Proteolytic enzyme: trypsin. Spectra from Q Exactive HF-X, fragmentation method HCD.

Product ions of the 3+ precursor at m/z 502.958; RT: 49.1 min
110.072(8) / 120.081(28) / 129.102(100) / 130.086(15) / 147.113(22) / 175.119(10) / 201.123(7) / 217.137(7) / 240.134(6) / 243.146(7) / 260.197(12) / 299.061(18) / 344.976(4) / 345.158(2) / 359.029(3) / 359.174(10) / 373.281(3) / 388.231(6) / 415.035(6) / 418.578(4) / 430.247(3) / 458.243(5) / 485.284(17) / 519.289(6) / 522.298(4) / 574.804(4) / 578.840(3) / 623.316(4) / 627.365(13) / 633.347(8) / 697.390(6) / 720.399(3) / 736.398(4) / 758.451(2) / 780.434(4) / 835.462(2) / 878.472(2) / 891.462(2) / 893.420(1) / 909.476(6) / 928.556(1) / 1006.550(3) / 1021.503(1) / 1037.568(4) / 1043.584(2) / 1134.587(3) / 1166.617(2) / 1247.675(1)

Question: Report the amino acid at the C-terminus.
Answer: Lysine, written K.

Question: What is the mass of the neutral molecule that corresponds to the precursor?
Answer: 1505.852 Da, which is the difference m/z − 1.00728 multiplied by 3.

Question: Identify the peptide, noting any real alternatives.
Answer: LKVEKEEFMILK 99%

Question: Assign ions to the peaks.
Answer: 120.081 Imm-F, 129.102 y1-H2O+, 130.086 y1-NH3+, 147.113 y1+, 260.197 y2+, 373.281 y3+, 519.289 y8++, 574.804 y9-H2O++, 633.347 y10++, 697.390 y11++, 780.434 y6+, 891.462 y7-H2O+, 909.476 y7+, 1037.568 y8+, 1134.587 b9+, 1166.617 y9+, 1247.675 b10+
Looks chimeric with: IMNVIGEPIDERGPIKTK, 4+, precursor 503.28. Ions: 359.174 b3+, 458.243 b4+, 928.556 y8+, 1043.584 y9+